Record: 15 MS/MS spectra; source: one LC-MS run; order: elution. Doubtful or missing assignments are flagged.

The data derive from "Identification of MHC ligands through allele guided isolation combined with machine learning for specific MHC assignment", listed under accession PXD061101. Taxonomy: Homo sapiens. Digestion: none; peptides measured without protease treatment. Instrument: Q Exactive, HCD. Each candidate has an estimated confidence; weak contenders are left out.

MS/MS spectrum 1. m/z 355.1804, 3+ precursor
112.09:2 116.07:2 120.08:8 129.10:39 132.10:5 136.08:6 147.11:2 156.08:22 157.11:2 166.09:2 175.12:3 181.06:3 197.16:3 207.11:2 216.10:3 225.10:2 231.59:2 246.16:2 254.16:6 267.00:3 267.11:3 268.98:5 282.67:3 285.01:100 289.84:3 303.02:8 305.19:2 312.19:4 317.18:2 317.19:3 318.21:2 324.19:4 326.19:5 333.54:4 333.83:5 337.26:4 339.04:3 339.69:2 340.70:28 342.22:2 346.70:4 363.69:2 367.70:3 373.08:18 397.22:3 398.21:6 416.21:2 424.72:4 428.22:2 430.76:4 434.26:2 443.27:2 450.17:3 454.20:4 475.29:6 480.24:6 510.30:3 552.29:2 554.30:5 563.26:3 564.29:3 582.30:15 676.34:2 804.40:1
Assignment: SQNSHLLQH
Estimated probability: 0.90
Formula: C44H70N16O15 | Monoisotopic mass: 1062.5207 Da | Taxon: Homo sapiens | Order not shown by the fragments: S1-Q2, L7-Q8
Interpreted peaks:
112.09 2 ?
116.07 2 ?
120.08 8 ?
129.10 39 ?
132.10 5 ?
136.08 6 ?
147.11 2 ?
156.08 22 y1
157.11 2 ?
166.09 2 ?
175.12 3 ?
181.06 3 ?
197.16 3 ?
207.11 2 ?
216.10 3 b2
225.10 2 ?
231.59 2 ?
246.16 2 ?
254.16 6 ?
267.00 3 ?
267.11 3 y2-17
268.98 5 ?
282.67 3 ?
285.01 100 ?
289.84 3 ?
303.02 8 ?
305.19 2 ?
312.19 4 ?
317.18 2 ?
317.19 3 ?
318.21 2 ?
324.19 4 y5(2+)
326.19 5 ?
333.54 4 ?
333.83 5 ?
337.26 4 ?
339.04 3 ?
339.69 2 ?
340.70 28 ?
342.22 2 ?
346.70 4 ?
363.69 2 ?
367.70 3 y6(2+)
373.08 18 ?
397.22 3 y3
398.21 6 ?
416.21 2 y7-17(2+)
424.72 4 y7(2+)
428.22 2 ?
430.76 4 ?
434.26 2 ?
443.27 2 ?
450.17 3 ?
454.20 4 ?
475.29 6 ?
480.24 6 y8-17(2+)
510.30 3 y4
552.29 2 ?
554.30 5 ?
563.26 3 ?
564.29 3 ?
582.30 15 ?
676.34 2 ?
804.40 1 ?

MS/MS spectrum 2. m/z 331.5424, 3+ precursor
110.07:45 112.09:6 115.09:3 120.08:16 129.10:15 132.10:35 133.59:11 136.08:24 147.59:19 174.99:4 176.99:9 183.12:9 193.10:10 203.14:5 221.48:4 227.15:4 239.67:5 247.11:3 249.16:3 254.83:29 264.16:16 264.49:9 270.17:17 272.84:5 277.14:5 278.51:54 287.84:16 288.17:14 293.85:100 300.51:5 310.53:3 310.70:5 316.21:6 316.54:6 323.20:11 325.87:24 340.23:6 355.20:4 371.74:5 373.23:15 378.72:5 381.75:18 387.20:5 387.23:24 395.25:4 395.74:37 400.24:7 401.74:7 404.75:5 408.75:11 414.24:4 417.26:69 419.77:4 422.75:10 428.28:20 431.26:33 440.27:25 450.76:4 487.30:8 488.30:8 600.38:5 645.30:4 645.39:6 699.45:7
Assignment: HRVLRQAL
Estimated probability: 0.95
Formula: C43H77N17O10 | Monoisotopic mass: 991.6039 Da | Order not shown by the fragments: R5-Q6
Interpreted peaks:
110.07 45 immonium H
112.09 6 immonium R-17
115.09 3 ?
120.08 16 ?
129.10 15 ?
132.10 35 y1
133.59 11 ?
136.08 24 ?
147.59 19 b2(2+)
174.99 4 ?
176.99 9 ?
183.12 9 ?
193.10 10 ?
203.14 5 y2
221.48 4 ?
227.15 4 ?
239.67 5 ?
247.11 3 ?
249.16 3 ?
254.83 29 ?
264.16 16 ?
264.49 9 ?
270.17 17 ?
272.84 5 ?
277.14 5 b2-17
278.51 54 ?
287.84 16 ?
288.17 14 ?
293.85 100 ?
300.51 5 ?
310.53 3 ?
310.70 5 ?
316.21 6 ?
316.54 6 ?
323.20 11 b5-17(2+)
325.87 24 p-17(3+)
340.23 6 ?
355.20 4 ?
371.74 5 ?
373.23 15 ?
378.72 5 ?
381.75 18 ?
387.20 5 ?
387.23 24 b6-17(2+)
395.25 4 ?
395.74 37 b6(2+)
400.24 7 ?
401.74 7 ?
404.75 5 ?
408.75 11 ?
414.24 4 ?
417.26 69 ?
419.77 4 y7-17(2+)
422.75 10 b7-17(2+)
428.28 20 y7(2+)
431.26 33 b7(2+)
440.27 25 ?
450.76 4 ?
487.30 8 y4
488.30 8 ?
600.38 5 y5
645.30 4 ?
645.39 6 b5-17
699.45 7 y6

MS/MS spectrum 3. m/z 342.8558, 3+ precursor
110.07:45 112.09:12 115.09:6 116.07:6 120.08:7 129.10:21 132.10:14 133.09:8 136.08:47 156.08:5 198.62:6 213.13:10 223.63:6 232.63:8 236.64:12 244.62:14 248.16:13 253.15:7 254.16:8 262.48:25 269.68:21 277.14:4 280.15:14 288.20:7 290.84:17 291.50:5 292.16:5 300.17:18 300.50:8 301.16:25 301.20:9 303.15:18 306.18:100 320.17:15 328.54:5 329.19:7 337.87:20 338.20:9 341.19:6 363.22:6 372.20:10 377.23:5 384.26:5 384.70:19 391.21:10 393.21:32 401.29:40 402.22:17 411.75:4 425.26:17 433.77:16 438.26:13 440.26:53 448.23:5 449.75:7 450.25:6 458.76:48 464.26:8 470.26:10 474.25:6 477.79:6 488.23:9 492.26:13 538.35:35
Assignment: SPRM(ox)VPRAP
Estimated probability: 0.75
Also possible: another sequence or form (0.25)
Interpreted peaks:
110.07 45 ?
112.09 12 immonium R-17
115.09 6 ?
116.07 6 y1
120.08 7 ?
129.10 21 ?
132.10 14 ?
133.09 8 ?
136.08 47 ?
156.08 5 ?
198.62 6 ?
213.13 10 ?
223.63 6 ?
232.63 8 ?
236.64 12 ?
244.62 14 b4(2+)
248.16 13 ?
253.15 7 ?
254.16 8 ?
262.48 25 ?
269.68 21 ?
277.14 4 ?
280.15 14 ?
288.20 7 ?
290.84 17 ?
291.50 5 ?
292.16 5 ?
300.17 18 ?
300.50 8 ?
301.16 25 ?
301.20 9 ?
303.15 18 ?
306.18 100 ?
320.17 15 ?
328.54 5 ?
329.19 7 ?
337.87 20 ?
338.20 9 ?
341.19 6 b3
363.22 6 ?
372.20 10 ?
377.23 5 ?
384.26 5 ?
384.70 19 ?
391.21 10 ?
393.21 32 ?
401.29 40 ?
402.22 17 ?
411.75 4 ?
425.26 17 ?
433.77 16 ?
438.26 13 y8-64(2+)
440.26 53 y4
448.23 5 ?
449.75 7 ?
450.25 6 ?
458.76 48 ?
464.26 8 ?
470.26 10 y8(2+)
474.25 6 ?
477.79 6 ?
488.23 9 b4
492.26 13 ?
538.35 35 ?

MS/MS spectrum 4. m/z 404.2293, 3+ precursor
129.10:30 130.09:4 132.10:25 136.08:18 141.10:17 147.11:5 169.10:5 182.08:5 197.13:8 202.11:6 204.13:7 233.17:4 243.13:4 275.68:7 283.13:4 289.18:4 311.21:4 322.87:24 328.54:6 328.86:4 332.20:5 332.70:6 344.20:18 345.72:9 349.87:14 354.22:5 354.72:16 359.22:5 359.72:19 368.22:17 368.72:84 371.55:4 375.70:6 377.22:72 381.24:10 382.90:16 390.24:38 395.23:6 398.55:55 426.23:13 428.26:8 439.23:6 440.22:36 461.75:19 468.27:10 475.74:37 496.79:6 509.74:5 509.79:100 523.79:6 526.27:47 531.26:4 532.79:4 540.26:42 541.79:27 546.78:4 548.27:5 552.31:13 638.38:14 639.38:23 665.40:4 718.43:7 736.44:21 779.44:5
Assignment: KM(ox)RGGLLRTY
Estimated probability: 0.90
Formula: C52H91N17O14S | Monoisotopic mass: 1209.6652 Da | Taxon: Homo sapiens | Order not shown by the fragments: none
Interpreted peaks:
129.10 30 ?
130.09 4 ?
132.10 25 ?
136.08 18 immonium Y
141.10 17 ?
147.11 5 ?
169.10 5 ?
182.08 5 y1
197.13 8 ?
202.11 6 ?
204.13 7 ?
233.17 4 ?
243.13 4 ?
275.68 7 ?
283.13 4 y2
289.18 4 ?
311.21 4 ?
322.87 24 ?
328.54 6 ?
328.86 4 ?
332.20 5 ?
332.70 6 ?
344.20 18 ?
345.72 9 ?
349.87 14 ?
354.22 5 ?
354.72 16 ?
359.22 5 ?
359.72 19 ?
368.22 17 ?
368.72 84 ?
371.55 4 ?
375.70 6 ?
377.22 72 ?
381.24 10 ?
382.90 16 p-64(3+)
390.24 38 ?
395.23 6 ?
398.55 55 p-17(3+)
426.23 13 ?
428.26 8 ?
439.23 6 y3
440.22 36 ?
461.75 19 ?
468.27 10 y8(2+)
475.74 37 ?
496.79 6 ?
509.74 5 ?
509.79 100 y9-64(2+)
523.79 6 ?
526.27 47 ?
531.26 4 ?
532.79 4 y9-18(2+)
540.26 42 ?
541.79 27 y9(2+)
546.78 4 ?
548.27 5 ?
552.31 13 y4
638.38 14 ?
639.38 23 ?
665.40 4 y5
718.43 7 ?
736.44 21 ?
779.44 5 y7

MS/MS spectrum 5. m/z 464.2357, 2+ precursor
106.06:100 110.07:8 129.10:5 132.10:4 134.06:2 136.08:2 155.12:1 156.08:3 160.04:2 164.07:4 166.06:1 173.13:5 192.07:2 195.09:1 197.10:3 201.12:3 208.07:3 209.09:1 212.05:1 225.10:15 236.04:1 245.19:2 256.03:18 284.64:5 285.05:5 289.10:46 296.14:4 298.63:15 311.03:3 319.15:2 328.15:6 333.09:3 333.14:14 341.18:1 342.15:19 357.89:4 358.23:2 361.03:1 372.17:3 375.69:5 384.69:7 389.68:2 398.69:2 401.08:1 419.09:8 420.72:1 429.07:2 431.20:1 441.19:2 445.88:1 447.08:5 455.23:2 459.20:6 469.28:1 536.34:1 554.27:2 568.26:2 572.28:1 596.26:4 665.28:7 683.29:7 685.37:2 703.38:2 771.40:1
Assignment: SHAYHSIL
Estimated probability: 0.98
Formula: C42H62N12O12 | Monoisotopic mass: 926.4610 Da | Taxon: Homo sapiens | Order not shown by the fragments: none
Interpreted peaks:
106.06 100 ?
110.07 8 immonium H
129.10 5 ?
132.10 4 y1
134.06 2 ?
136.08 2 immonium Y
155.12 1 ?
156.08 3 ?
160.04 2 ?
164.07 4 ?
166.06 1 ?
173.13 5 ?
192.07 2 ?
195.09 1 ?
197.10 3 a2
201.12 3 ?
208.07 3 ?
209.09 1 ?
212.05 1 ?
225.10 15 b2
236.04 1 ?
245.19 2 y2
256.03 18 ?
284.64 5 ?
285.05 5 ?
289.10 46 ?
296.14 4 b3
298.63 15 b5(2+)
311.03 3 ?
319.15 2 ?
328.15 6 ?
333.09 3 ?
333.14 14 b6-18(2+)
341.18 1 ?
342.15 19 b6(2+)
357.89 4 ?
358.23 2 ?
361.03 1 ?
372.17 3 internal-HAY
375.69 5 ?
384.69 7 ?
389.68 2 b7-18(2+)
398.69 2 b7(2+)
401.08 1 ?
419.09 8 ?
420.72 1 y7(2+)
429.07 2 ?
431.20 1 a4
441.19 2 b4-18
445.88 1 ?
447.08 5 ?
455.23 2 p-18(2+)
459.20 6 b4
469.28 1 y4
536.34 1 ?
554.27 2 ?
568.26 2 a5
572.28 1 ?
596.26 4 b5
665.28 7 b6-18
683.29 7 b6
685.37 2 y6-18
703.38 2 y6
771.40 1 ?

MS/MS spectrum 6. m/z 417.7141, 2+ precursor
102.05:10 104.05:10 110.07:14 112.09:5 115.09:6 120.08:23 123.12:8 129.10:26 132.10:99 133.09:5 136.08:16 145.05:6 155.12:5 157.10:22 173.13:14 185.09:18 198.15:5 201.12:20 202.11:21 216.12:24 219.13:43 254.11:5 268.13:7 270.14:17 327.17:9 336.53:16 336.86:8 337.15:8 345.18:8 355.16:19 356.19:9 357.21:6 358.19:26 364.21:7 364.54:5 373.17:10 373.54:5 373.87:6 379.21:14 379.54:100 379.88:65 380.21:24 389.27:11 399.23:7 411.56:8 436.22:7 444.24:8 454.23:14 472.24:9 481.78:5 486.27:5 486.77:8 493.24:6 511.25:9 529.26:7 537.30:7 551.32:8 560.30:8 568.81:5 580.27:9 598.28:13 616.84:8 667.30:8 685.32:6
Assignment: SPSTVGSSL
Estimated probability: 0.98
Formula: C34H59N9O15 | Monoisotopic mass: 833.4131 Da | Taxon: Homo sapiens | Order not shown by the fragments: S1-P2, S3-T4
Interpreted peaks:
102.05 10 ?
104.05 10 ?
110.07 14 ?
112.09 5 ?
115.09 6 ?
120.08 23 ?
123.12 8 ?
129.10 26 ?
132.10 99 y1
133.09 5 ?
136.08 16 ?
145.05 6 ?
155.12 5 ?
157.10 22 a2
173.13 14 ?
185.09 18 b2
198.15 5 ?
201.12 20 y2-18
202.11 21 ?
216.12 24 ?
219.13 43 y2
254.11 5 b3-18
268.13 7 ?
270.14 17 ?
327.17 9 ?
336.53 16 ?
336.86 8 ?
337.15 8 ?
345.18 8 y4-18
355.16 19 b4-18
356.19 9 ?
357.21 6 ?
358.19 26 ?
364.21 7 ?
364.54 5 ?
373.17 10 b4
373.54 5 ?
373.87 6 ?
379.21 14 ?
379.54 100 ?
379.88 65 ?
380.21 24 ?
389.27 11 ?
399.23 7 ?
411.56 8 ?
436.22 7 ?
444.24 8 y5-18
454.23 14 b5-18
472.24 9 b5
481.78 5 ?
486.27 5 ?
486.77 8 ?
493.24 6 ?
511.25 9 b6-18
529.26 7 b6
537.30 7 ?
551.32 8 ?
560.30 8 ?
568.81 5 ?
580.27 9 ?
598.28 13 b7-18
616.84 8 ?
667.30 8 ?
685.32 6 b8-18

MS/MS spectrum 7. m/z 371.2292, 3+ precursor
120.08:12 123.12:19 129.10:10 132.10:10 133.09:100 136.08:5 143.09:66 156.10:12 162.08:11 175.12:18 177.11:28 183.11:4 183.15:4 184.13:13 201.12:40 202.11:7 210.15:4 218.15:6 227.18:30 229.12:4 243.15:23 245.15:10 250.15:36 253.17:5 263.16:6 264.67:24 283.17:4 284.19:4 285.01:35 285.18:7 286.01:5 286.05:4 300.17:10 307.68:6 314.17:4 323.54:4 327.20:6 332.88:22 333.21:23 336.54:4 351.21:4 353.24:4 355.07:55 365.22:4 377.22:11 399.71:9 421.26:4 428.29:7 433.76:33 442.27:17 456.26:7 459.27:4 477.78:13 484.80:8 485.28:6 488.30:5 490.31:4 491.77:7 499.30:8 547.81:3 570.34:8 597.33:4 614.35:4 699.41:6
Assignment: unknown

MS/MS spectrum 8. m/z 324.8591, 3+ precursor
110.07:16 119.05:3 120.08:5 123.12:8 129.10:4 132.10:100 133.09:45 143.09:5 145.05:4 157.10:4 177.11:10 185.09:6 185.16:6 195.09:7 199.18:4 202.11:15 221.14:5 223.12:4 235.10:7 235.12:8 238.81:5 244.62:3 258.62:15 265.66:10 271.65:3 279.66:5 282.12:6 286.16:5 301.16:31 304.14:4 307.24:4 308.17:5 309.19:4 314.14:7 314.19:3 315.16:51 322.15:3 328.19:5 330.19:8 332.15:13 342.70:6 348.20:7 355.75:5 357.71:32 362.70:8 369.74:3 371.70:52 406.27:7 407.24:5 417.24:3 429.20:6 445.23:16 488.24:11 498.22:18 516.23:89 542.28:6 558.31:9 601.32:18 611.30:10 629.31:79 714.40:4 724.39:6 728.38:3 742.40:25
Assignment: SPHGHILVL
Estimated probability: 0.95
Formula: C45H73N13O11 | Monoisotopic mass: 971.5553 Da | Taxon: Homo sapiens | Order not shown by the fragments: S1-P2, G4-H5
Interpreted peaks:
110.07 16 immonium H
119.05 3 ?
120.08 5 ?
123.12 8 ?
129.10 4 ?
132.10 100 y1
133.09 45 ?
143.09 5 ?
145.05 4 ?
157.10 4 a2
177.11 10 ?
185.09 6 b2
185.16 6 ?
195.09 7 internal-HG
199.18 4 ?
202.11 15 ?
221.14 5 ?
223.12 4 ?
235.10 7 ?
235.12 8 internal-PH
238.81 5 ?
244.62 3 ?
258.62 15 b5(2+)
265.66 10 ?
271.65 3 ?
279.66 5 ?
282.12 6 ?
286.16 5 ?
301.16 31 ?
304.14 4 b3-18
307.24 4 ?
308.17 5 internal-GHI
309.19 4 ?
314.14 7 ?
314.19 3 ?
315.16 51 b6(2+)
322.15 3 b3
328.19 5 ?
330.19 8 ?
332.15 13 internal-HGH
342.70 6 ?
348.20 7 ?
355.75 5 ?
357.71 32 ?
362.70 8 b7-18(2+)
369.74 3 ?
371.70 52 b7(2+)
406.27 7 ?
407.24 5 ?
417.24 3 ?
429.20 6 internal-PHGH
445.23 16 internal-HGHI
488.24 11 a5
498.22 18 b5-18
516.23 89 b5
542.28 6 internal-PHGHI
558.31 9 ?
601.32 18 a6
611.30 10 b6-18
629.31 79 b6
714.40 4 a7
724.39 6 b7-18
728.38 3 ?
742.40 25 b7

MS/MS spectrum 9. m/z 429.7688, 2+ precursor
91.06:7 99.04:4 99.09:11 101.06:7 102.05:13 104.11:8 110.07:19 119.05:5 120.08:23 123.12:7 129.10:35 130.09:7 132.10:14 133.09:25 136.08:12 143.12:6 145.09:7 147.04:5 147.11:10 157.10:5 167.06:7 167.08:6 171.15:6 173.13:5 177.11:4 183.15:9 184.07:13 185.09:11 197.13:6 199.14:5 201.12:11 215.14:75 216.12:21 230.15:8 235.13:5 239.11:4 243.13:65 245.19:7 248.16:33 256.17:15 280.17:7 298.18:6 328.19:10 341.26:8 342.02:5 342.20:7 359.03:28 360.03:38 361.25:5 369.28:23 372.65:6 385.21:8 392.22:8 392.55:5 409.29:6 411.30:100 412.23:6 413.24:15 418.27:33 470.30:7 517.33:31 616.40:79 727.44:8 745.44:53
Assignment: ELVVGLTK
Estimated probability: 0.75
Also possible: LEVVGLTK (0.25)
Interpreted peaks, taking the likeliest candidate:
91.06 7 ?
99.04 4 ?
99.09 11 ?
101.06 7 ?
102.05 13 a1
104.11 8 ?
110.07 19 ?
119.05 5 ?
120.08 23 ?
123.12 7 ?
129.10 35 y1-18
130.09 7 y1-17
132.10 14 ?
133.09 25 ?
136.08 12 ?
143.12 6 ?
145.09 7 ?
147.04 5 ?
147.11 10 y1
157.10 5 ?
167.06 7 ?
167.08 6 ?
171.15 6 ?
173.13 5 ?
177.11 4 ?
183.15 9 ?
184.07 13 ?
185.09 11 ?
197.13 6 ?
199.14 5 ?
201.12 11 y4-17(2+)
215.14 75 a2
216.12 21 ?
230.15 8 y2-18
235.13 5 ?
239.11 4 ?
243.13 65 b2
245.19 7 ?
248.16 33 y2
256.17 15 internal-VVG
280.17 7 ?
298.18 6 ?
328.19 10 ?
341.26 8 ?
342.02 5 ?
342.20 7 b3
359.03 28 ?
360.03 38 ?
361.25 5 y3
369.28 23 ?
372.65 6 ?
385.21 8 ?
392.22 8 ?
392.55 5 ?
409.29 6 ?
411.30 100 ?
412.23 6 ?
413.24 15 ?
418.27 33 y4
470.30 7 ?
517.33 31 y5
616.40 79 y6
727.44 8 ?
745.44 53 ?

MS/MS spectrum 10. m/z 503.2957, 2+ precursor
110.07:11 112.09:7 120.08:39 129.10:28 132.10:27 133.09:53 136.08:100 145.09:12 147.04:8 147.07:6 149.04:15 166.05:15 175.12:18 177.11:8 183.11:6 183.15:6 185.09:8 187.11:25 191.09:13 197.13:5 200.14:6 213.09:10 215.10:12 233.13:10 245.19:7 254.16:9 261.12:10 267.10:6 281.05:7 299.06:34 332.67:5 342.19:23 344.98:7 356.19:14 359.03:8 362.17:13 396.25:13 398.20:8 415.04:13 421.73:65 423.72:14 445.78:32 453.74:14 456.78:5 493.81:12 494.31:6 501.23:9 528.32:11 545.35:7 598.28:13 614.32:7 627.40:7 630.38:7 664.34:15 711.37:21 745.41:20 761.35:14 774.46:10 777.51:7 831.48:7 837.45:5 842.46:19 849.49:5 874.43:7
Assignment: DVFVLTRR
Estimated probability: 0.90
Formula: C45H76N14O12 | Monoisotopic mass: 1004.5767 Da | Taxon: Homo sapiens | Order not shown by the fragments: L5-R7
Interpreted peaks:
110.07 11 ?
112.09 7 immonium R-17
120.08 39 immonium F
129.10 28 ?
132.10 27 ?
133.09 53 ?
136.08 100 ?
145.09 12 ?
147.04 8 ?
147.07 6 ?
149.04 15 ?
166.05 15 ?
175.12 18 y1
177.11 8 ?
183.11 6 ?
183.15 6 ?
185.09 8 ?
187.11 25 a2
191.09 13 ?
197.13 5 ?
200.14 6 ?
213.09 10 ?
215.10 12 b2
233.13 10 ?
245.19 7 ?
254.16 9 ?
261.12 10 ?
267.10 6 ?
281.05 7 ?
299.06 34 ?
332.67 5 ?
342.19 23 ?
344.98 7 ?
356.19 14 ?
359.03 8 ?
362.17 13 b3
396.25 13 y6(2+)
398.20 8 ?
415.04 13 ?
421.73 65 ?
423.72 14 ?
445.78 32 y7(2+)
453.74 14 ?
456.78 5 ?
493.81 12 ?
494.31 6 ?
501.23 9 ?
528.32 11 y4-17
545.35 7 y4
598.28 13 ?
614.32 7 ?
627.40 7 y5-17
630.38 7 ?
664.34 15 ?
711.37 21 ?
745.41 20 ?
761.35 14 ?
774.46 10 y6-17
777.51 7 ?
831.48 7 b7
837.45 5 ?
842.46 19 ?
849.49 5 ?
874.43 7 ?
Probable second peptide in the scan: YPDGKAEIL, charge 2, m/z 503.27; its peaks: 132.10 (y1); 245.19 (y2); 261.12 (b2); 630.38 (y6); 745.41 (y7); 761.35 (b7); 842.46 (y8); 874.43 (b8)

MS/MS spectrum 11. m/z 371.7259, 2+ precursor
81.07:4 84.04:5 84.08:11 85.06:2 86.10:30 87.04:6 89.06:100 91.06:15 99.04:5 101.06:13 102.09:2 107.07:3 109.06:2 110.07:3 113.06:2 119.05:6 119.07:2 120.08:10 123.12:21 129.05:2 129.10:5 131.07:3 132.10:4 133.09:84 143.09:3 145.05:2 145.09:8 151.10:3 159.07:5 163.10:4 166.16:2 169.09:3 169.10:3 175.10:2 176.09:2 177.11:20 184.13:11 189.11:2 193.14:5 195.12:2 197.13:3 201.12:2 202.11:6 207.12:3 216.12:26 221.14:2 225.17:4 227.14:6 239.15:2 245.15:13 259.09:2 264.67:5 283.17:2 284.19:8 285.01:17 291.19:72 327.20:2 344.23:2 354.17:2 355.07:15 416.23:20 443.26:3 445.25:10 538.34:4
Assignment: no peptide assigned

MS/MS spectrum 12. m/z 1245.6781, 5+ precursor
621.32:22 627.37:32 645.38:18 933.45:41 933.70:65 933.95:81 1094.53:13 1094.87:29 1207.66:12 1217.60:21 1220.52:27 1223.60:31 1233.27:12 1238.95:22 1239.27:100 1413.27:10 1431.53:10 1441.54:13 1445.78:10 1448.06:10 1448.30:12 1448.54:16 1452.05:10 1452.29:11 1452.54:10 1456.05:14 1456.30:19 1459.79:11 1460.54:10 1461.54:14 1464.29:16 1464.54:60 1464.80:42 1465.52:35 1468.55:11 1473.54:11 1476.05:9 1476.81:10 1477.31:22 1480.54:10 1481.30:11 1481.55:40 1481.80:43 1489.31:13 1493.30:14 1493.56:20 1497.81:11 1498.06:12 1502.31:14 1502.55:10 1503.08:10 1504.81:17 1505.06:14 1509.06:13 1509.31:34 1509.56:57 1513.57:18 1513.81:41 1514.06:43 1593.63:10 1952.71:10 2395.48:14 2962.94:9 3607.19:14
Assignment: no peptide assigned

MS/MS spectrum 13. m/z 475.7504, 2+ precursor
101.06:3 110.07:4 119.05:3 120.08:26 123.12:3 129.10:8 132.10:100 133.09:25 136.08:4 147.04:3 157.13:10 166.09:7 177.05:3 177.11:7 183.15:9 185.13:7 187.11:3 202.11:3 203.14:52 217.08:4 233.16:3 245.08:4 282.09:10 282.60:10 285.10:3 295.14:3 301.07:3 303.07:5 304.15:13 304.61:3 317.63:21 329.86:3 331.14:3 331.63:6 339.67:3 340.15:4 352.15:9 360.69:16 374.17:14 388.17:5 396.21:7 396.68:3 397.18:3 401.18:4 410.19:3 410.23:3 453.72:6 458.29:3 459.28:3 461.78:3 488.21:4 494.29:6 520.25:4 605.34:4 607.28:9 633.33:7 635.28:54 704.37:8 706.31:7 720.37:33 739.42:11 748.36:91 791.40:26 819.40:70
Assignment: DERSFLAL
Estimated probability: 0.90
Formula: C42H67N11O14 | Monoisotopic mass: 949.4869 Da | Taxon: Homo sapiens | Order not shown by the fragments: D1-E2
Interpreted peaks:
101.06 3 ?
110.07 4 ?
119.05 3 ?
120.08 26 immonium F
123.12 3 ?
129.10 8 ?
132.10 100 y1
133.09 25 ?
136.08 4 ?
147.04 3 ?
157.13 10 ?
166.09 7 ?
177.05 3 ?
177.11 7 ?
183.15 9 ?
185.13 7 y2-18
187.11 3 ?
202.11 3 ?
203.14 52 y2
217.08 4 a2
233.16 3 ?
245.08 4 b2
282.09 10 ?
282.60 10 ?
285.10 3 ?
295.14 3 ?
301.07 3 ?
303.07 5 ?
304.15 13 ?
304.61 3 ?
317.63 21 ?
329.86 3 ?
331.14 3 ?
331.63 6 ?
339.67 3 ?
340.15 4 ?
352.15 9 ?
360.69 16 ?
374.17 14 ?
388.17 5 ?
396.21 7 ?
396.68 3 ?
397.18 3 ?
401.18 4 b3
410.19 3 ?
410.23 3 ?
453.72 6 ?
458.29 3 ?
459.28 3 ?
461.78 3 ?
488.21 4 b4
494.29 6 ?
520.25 4 internal-ERSF
605.34 4 ?
607.28 9 a5
633.33 7 ?
635.28 54 b5
704.37 8 ?
706.31 7 ?
720.37 33 a6
739.42 11 ?
748.36 91 b6
791.40 26 a7
819.40 70 b7

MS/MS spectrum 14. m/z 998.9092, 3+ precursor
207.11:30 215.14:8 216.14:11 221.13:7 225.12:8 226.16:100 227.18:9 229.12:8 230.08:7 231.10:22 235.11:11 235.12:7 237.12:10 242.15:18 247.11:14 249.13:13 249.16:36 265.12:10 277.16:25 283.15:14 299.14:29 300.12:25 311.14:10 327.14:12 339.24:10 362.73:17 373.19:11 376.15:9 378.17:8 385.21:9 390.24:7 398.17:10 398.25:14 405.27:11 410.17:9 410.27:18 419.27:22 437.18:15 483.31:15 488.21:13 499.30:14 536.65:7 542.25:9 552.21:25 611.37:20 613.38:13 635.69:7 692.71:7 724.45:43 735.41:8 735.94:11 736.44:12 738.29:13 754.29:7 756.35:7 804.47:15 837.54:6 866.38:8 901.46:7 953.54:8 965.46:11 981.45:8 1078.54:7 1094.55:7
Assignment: no peptide assigned

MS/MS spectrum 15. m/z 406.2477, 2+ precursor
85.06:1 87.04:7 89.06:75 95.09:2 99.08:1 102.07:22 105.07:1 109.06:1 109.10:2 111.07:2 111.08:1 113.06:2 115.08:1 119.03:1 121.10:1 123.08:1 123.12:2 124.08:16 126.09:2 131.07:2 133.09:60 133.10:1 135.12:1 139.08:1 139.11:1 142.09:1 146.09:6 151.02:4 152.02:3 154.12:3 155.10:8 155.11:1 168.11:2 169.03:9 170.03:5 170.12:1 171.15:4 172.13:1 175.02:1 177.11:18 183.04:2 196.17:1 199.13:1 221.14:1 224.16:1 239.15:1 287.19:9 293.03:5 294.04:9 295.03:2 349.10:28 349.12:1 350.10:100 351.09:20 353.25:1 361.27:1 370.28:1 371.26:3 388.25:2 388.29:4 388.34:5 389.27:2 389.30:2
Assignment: not identified